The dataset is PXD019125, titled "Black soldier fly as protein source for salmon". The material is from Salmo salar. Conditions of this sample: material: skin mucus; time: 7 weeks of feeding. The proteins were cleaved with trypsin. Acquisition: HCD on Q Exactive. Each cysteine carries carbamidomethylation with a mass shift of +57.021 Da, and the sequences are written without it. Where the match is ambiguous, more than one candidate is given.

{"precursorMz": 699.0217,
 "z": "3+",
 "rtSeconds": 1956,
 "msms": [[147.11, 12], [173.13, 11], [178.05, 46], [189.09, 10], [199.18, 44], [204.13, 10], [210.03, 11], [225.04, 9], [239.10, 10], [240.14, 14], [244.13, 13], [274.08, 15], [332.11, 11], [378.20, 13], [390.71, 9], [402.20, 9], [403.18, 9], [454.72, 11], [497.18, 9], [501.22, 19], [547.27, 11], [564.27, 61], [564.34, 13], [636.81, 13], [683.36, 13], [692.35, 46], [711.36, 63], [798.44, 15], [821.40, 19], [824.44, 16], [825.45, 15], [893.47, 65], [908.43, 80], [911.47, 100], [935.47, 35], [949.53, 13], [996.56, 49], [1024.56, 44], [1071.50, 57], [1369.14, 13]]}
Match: (+42.01)-ACARPLISIYSEKGESSGK
ID confidence: high, 99%
Competing matches: none close
Modifications: acetylation on the N-terminus | Calculated mass: 2094.0416 Da | Precursor mass error: +0.8 ppm | Observed mass: 2094.043 Da | Order taken from the database: A1-C2, A3-R4, P5-L6, G14-E15
Fragment annotation: 147.11 [y1], 204.13 [y2], 274.08 [b2], 378.20 [y4], 402.20 [y8-H2O++], 454.72 [y9++], 501.22 [b4], 564.27 [y6], 683.36 [a6], 692.35 [y7], 711.36 [b6], 821.40 [y8], 824.44 [b7], 893.47 [b8-H2O], 908.43 [y9], 911.47 [b8], 996.56 [a9], 1024.56 [b9], 1071.50 [y10]